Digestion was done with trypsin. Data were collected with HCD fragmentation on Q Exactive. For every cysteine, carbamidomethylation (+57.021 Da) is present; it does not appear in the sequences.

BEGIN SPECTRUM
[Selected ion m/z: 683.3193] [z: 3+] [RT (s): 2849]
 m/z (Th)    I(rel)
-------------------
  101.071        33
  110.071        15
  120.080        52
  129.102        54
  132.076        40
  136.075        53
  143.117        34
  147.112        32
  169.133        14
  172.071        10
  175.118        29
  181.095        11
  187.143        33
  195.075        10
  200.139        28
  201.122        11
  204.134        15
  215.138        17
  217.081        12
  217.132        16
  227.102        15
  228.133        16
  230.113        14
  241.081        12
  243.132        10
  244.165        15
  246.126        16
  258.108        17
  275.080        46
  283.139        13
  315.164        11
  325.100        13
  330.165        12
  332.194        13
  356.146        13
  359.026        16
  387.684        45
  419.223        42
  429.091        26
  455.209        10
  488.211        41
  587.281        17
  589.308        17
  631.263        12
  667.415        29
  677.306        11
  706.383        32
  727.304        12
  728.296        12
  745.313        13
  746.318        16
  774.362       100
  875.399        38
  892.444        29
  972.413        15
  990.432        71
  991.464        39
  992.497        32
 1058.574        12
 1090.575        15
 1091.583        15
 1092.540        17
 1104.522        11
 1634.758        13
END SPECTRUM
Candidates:
1) QEPFENVTIDTPEESQGK: 0.99
Molecular formula: C87H134N22O35 | Theoretical neutral mass: 2046.9382 Da | Explained intensity: 46% | Bond coverage: 11 of 17 | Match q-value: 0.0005 | Measured neutral mass: 2046.936 Da
Matched peaks: 101.07 [a1], 120.08 [imm F], 129.10 [y1-18], 147.11 [y1], 204.13 [y2], 230.11 [a2], 241.08 [b2-17], 258.11 [b2], 315.16 [y3-17], 330.17 [internal TID], 332.19 [y3], 356.15 [internal PEE], 387.68 [y7^2+], 419.22 [y4], 488.21 [internal PFEN], 587.28 [internal PFENV], 631.26 [b5], 677.31 [y6], 727.30 [b6-18], 745.31 [b6], 774.36 [y7], 875.40 [y8], 972.41 [y9-18], 990.43 [y9]